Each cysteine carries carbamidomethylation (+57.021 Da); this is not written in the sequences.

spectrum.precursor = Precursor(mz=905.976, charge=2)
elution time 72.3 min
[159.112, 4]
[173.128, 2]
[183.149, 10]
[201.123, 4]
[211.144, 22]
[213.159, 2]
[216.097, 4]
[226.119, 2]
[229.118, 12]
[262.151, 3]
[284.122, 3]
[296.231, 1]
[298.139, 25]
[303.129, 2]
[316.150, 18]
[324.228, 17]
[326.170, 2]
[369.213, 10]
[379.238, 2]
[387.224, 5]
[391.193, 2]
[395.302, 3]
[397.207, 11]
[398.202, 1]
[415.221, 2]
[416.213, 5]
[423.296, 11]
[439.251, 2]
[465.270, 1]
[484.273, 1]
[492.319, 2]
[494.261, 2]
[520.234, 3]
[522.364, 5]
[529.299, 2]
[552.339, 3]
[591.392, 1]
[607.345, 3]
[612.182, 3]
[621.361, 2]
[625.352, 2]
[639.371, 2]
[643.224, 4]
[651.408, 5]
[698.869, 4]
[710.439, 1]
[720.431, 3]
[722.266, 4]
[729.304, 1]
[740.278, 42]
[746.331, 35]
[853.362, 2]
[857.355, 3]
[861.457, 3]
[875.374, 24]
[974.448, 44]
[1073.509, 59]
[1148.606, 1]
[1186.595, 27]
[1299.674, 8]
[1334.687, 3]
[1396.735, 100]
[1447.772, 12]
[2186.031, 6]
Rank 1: LDSVPLIVVEPEEESR
ID confidence: 99%
Modifications: none; Matched intensity: 78%; Protein: Uncharacterized protein (SMACR_00503, A0A8S9A1Q5); Taxon: Sordaria macrospora; Observed mass: 1809.937 Da; Order not fixed by the main ion series: L1-D2, P11-E12, S15-R16
Ion assignments:
[159.112, 4] = ?
[173.128, 2] = ?
[183.149, 10] = internal PL-CO
[201.123, 4] = a2
[211.144, 22] = internal PL
[213.159, 2] = internal IV
[216.097, 4] = ?
[226.119, 2] = ?
[229.118, 12] = b2
[262.151, 3] = y2
[284.122, 3] = ?
[296.231, 1] = ?
[298.139, 25] = b3-H2O
[303.129, 2] = ?
[316.150, 18] = b3
[324.228, 17] = internal PLI
[326.170, 2] = internal VEP
[369.213, 10] = ?
[379.238, 2] = ?
[387.224, 5] = a4
[391.193, 2] = y3
[395.302, 3] = ?
[397.207, 11] = b4-H2O
[398.202, 1] = ?
[415.221, 2] = b4
[416.213, 5] = ?
[423.296, 11] = internal VPLI
[439.251, 2] = ?
[465.270, 1] = ?
[484.273, 1] = ?
[492.319, 2] = ?
[494.261, 2] = b5-H2O
[520.234, 3] = y4
[522.364, 5] = internal PLIVV
[529.299, 2] = ?
[552.339, 3] = ?
[591.392, 1] = ?
[607.345, 3] = b6-H2O
[612.182, 3] = ?
[621.361, 2] = ?
[625.352, 2] = b6
[639.371, 2] = ?
[643.224, 4] = ?
[651.408, 5] = internal PLIVVE
[698.869, 4] = y12(2+)
[710.439, 1] = ?
[720.431, 3] = b7-H2O
[722.266, 4] = ?
[729.304, 1] = y6-NH3
[740.278, 42] = ?
[746.331, 35] = y6
[853.362, 2] = ?
[857.355, 3] = y7-H2O
[861.457, 3] = ?
[875.374, 24] = y7
[974.448, 44] = y8
[1073.509, 59] = y9
[1148.606, 1] = ?
[1186.595, 27] = y10
[1299.674, 8] = y11
[1334.687, 3] = ?
[1396.735, 100] = y12
[1447.772, 12] = ?
[2186.031, 6] = ?

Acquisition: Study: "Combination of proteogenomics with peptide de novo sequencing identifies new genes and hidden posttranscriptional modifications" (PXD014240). Taxon: Sordaria macrospora. Enzymatic digestion was performed using trypsin.